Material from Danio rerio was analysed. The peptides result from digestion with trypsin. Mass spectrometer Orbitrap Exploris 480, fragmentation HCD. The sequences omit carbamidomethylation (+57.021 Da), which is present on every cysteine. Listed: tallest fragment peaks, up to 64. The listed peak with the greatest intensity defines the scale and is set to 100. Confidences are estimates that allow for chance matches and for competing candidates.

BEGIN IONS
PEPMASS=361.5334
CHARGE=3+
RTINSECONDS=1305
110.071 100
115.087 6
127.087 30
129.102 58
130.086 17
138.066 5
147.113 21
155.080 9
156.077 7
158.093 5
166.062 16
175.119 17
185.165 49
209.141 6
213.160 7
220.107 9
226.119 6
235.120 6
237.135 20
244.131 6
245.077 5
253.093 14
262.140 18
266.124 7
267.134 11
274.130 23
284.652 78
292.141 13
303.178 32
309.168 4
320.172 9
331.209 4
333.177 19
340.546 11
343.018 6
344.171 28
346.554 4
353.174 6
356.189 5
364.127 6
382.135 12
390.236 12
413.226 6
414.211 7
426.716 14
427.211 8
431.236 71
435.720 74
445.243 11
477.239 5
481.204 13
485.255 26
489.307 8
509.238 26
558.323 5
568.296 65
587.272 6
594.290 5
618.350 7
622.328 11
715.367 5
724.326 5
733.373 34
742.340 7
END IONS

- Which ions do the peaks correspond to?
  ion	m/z
y1	147.113
y2	262.140
y3	390.236
y4	489.307
y5	618.350
y6	733.373
y7²⁺	435.720
y8²⁺	485.255
b2	213.160
b5	594.290
y1-H2O	129.102
y1-NH3	130.086
y2-H2O	244.131
y6-H2O	715.367
y7-H2O²⁺	426.716
y7-NH3²⁺	427.211
a2	185.165
int(HDE-H2O)	364.127
int(HDE)	382.135
int(VHDE)	481.204
imm H	110.071

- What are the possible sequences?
  - IVHDEVKDK | 99%

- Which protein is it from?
  Proteasome subunit alpha type (psma3, Q4V918), residues 200 to 208.

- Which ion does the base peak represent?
  At m/z 110.071: imm H, corresponding to the immonium ion of histidine.

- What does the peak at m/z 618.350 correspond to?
  Identity of m/z 618.350: y5 - the last 5 residues (EVKDK), charge 1+.

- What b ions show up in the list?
  b2 and b5.